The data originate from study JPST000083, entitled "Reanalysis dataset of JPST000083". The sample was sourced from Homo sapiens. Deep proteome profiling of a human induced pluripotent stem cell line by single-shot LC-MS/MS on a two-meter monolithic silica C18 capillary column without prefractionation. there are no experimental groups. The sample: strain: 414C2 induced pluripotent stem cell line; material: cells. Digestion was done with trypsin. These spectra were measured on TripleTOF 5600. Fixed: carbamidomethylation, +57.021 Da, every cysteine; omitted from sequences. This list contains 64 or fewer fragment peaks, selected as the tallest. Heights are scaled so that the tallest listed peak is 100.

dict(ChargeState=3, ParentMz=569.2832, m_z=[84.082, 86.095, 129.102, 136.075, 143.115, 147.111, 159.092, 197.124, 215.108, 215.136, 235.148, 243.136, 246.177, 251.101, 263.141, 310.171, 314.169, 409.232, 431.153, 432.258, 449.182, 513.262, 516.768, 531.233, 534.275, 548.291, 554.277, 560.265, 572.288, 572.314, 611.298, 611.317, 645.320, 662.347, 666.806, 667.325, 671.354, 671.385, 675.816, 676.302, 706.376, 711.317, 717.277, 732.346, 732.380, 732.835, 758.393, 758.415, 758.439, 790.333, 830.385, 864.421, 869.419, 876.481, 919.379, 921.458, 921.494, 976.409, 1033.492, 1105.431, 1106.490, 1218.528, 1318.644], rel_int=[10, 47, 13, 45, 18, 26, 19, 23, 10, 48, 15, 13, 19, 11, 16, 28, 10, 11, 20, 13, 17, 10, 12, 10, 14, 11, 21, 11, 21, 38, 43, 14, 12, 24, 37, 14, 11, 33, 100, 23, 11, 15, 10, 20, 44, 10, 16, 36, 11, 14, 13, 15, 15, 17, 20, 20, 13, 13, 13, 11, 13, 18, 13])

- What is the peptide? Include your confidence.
  ELIENSRDDTTWVK
Match confidence: 0.99
Not ruled out: none found

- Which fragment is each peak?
  y1 = 147.11, y2 = 246.18, y3 = 432.26, y7 = 864.42, y9^2 = 554.28, y10^2 = 611.30, y11^2 = 675.82, y12^2 = 732.35, b2 = 243.14, y1-H2O = 129.10, y11-H2O^2 = 666.81, a2 = 215.14, imm K-NH3 = 84.08, imm L/I = 86.10, imm W = 159.09

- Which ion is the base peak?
  m/z 675.816 represents y11^2, namely the last 11 residues (ENSRDDTTWVK), charge 2+.

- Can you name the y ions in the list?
  y1, y2, y3, y7, y9, y10, y11 and y12.

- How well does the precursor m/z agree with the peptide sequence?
  The calculated m/z comes out at 569.2846, for an error of -2.4 ppm.